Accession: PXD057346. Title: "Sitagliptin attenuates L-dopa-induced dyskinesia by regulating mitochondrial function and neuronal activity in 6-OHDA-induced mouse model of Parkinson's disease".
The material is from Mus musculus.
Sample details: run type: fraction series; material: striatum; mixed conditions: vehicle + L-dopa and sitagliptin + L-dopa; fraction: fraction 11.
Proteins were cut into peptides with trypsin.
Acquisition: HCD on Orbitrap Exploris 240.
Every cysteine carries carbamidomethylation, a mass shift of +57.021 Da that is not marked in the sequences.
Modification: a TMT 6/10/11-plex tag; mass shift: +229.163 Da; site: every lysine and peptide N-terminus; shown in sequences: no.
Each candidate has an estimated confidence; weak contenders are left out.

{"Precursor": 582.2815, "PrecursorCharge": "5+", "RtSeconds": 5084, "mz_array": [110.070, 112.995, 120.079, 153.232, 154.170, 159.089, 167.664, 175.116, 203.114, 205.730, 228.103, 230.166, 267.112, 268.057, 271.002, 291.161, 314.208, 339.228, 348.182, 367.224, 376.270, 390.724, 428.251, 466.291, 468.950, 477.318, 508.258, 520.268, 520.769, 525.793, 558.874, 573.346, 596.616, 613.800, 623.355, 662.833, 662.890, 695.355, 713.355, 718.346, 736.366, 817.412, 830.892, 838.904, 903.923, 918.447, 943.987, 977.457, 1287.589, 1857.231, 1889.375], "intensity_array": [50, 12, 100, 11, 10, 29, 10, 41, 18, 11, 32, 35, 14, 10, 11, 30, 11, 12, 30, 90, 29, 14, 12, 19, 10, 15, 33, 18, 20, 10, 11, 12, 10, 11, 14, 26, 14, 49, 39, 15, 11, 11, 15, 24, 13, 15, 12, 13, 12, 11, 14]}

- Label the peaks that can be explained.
  175.116 y1+ +R
508.258 y3+ +FW
736.366 y5+ +LD
520.268 y7++ +RF
662.833 y10++ +VAD
713.355 y11++ +T
838.904 y13++ +NH
367.224 b1+ +H
466.291 b2+ +V
291.161 b3++ +D
695.355 b4+ +N
348.182 b4++
339.228 a1+
110.070 H immonium
120.079 F immonium
159.089 W immonium
230.166 tag ion
520.769 y7++ isotope

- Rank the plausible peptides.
  HVDNIM[Oxidation]FENHTVADRFLDFWR
Certainty: almost certain

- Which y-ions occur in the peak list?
  y1, y3, y5, y7, y10, y11 and y13.